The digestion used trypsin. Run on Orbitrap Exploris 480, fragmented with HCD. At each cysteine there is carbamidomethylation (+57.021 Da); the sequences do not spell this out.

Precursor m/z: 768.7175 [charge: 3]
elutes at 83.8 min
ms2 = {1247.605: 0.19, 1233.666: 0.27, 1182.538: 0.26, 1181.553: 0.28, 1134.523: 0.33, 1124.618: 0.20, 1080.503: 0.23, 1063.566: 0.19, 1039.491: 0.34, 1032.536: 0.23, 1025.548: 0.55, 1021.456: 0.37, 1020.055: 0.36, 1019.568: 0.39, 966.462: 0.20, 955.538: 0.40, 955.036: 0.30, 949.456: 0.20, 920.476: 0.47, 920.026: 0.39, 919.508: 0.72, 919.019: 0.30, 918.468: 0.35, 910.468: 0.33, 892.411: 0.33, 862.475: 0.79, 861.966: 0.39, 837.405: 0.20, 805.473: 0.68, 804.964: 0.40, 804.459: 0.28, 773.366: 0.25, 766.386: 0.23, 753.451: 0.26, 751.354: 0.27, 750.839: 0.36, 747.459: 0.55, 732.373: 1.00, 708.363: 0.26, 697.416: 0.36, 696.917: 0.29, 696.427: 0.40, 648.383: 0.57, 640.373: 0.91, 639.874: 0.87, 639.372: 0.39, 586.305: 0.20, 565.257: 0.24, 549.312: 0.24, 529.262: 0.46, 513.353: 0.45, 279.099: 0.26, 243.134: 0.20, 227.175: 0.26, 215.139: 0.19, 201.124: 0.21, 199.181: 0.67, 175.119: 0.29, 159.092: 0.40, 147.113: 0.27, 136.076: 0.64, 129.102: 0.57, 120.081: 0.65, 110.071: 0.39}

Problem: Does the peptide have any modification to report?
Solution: No modifications to list.

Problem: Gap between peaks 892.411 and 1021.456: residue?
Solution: With a residue mass of 129.043, glutamate (E) matches the gap of 129.045.

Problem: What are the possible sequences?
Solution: IIFDHFHFLLECPELMSR [99%]

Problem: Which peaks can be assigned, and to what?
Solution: immonium H at 110.07, immonium F at 120.08, y1 at 175.12, a2 at 199.18, b2 at 227.18, b8 2+ at 529.26, y6 at 732.37, y12 2+ at 766.39, y7 at 892.41, b7 at 910.47, y8 at 1021.46, y16 2+ at 1039.49, y9 at 1134.52, y10 at 1247.61
Likely interfering peptide: GAHGIIVVYDVTDQESFNNVK, 3+, precursor 769.05. Ions: y1 at 147.11, b6 at 549.31, b7 at 648.38, b8 at 747.46, b10 at 1025.55, y9 at 1080.50, b11 at 1124.62, y10 at 1181.55